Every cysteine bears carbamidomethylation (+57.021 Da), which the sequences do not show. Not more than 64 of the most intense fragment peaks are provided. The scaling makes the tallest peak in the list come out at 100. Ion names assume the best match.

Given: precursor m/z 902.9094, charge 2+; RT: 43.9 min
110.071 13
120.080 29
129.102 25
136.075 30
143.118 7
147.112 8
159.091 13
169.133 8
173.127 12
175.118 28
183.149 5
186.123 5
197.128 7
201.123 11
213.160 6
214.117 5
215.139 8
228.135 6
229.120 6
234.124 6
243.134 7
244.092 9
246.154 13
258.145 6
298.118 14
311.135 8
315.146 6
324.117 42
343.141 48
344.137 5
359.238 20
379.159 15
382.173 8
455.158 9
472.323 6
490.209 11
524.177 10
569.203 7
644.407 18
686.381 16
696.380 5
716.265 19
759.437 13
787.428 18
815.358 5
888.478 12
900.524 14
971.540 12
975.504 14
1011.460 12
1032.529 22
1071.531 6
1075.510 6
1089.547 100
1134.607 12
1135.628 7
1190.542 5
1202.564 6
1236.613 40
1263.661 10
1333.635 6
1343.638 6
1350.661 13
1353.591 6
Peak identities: 175.118 (y_1 +R) | 246.154 (y_2 +A) | 359.238 (y_3 +L) | 472.323 (y_4 +I) | 644.407 (y_6 +AT) | 759.437 (y_7 +D) | 888.478 (y_8 +E) | 975.504 (y_9 +S) | 1032.529 (y_10 +G) | 1089.547 (y_11 +G) | 1236.613 (y_12 +F) | 1350.661 (y_13 +N) | 324.117 (b_3 +[Gln->pyro-Glu]-QDP) | 455.158 (b_4 +M) | 569.203 (b_5 +N) | 716.265 (b_6 +F) | 1071.531 (y_11-H2O) | 1333.635 (y_13-NH3) | 197.128 (int(TI-H2O)) | 215.139 (int(TI)) | 343.141 (int(PMN)) | 490.209 (int(PMNF)) | 120.080 (Imm-F)
Assignment: [Gln->pyro-Glu]-QDPMNFGGSEDATILAR (0.99)
Mods: cyclisation to pyroglutamate on the N-terminus
Error: -3.1 ppm
Backbone bonds with an ion: 13 of 16
Neutral mass: 1803.804 Da
Order not shown by the fragments: Q1-P3, A12-T13

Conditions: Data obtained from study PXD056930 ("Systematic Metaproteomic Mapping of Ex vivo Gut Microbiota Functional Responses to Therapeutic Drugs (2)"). The study tests how 312 therapeutic compounds affect the metaproteomes of six ex vivo cultured human gut microbiota, looking at functional redundancy and antimicrobial resistance proteins. This deposit holds two label-free runs from the drug-screen plates. Experimental condition: organism: human gut metagenome; material: feces (ex vivo cultured gut microbiota). Digestion: trypsin. Note that the data were acquired on Orbitrap Exploris 480 with HCD fragmentation.